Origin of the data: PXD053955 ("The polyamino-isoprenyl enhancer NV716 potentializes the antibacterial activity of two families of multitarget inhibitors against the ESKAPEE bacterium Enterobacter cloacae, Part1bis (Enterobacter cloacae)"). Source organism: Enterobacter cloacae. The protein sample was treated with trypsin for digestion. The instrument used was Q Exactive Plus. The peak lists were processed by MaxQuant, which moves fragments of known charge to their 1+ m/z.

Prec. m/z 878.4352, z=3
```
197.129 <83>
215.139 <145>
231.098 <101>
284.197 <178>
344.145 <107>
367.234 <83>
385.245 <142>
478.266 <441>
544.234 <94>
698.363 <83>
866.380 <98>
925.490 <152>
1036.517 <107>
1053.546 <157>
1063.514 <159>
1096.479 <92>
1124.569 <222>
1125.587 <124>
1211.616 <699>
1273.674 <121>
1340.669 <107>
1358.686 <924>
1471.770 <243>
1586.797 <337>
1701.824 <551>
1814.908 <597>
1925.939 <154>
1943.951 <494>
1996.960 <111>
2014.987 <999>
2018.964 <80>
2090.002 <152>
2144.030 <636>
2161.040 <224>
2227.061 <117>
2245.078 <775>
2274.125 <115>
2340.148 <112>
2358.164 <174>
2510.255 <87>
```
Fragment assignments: 478.266: y4, 284.197: b3 +GLL, 385.245: b4 +T, 2018.964: b18, 367.234: b4-H2O
Best match: GLLTEAELDDIFSAQNLM[Carbamidomethyl]HPAYK, 15% / GLLTEAELDDIFSAQNLMH[Carbamidomethyl]PAYK, 10% / GLLTEAELD[Carbamidomethyl]DIFSAQNLMHPAYK, 5% / GLLTEAELDD[Carbamidomethyl]IFSAQNLMHPAYK, 5%
Precursor neutral mass: 2632.284 Da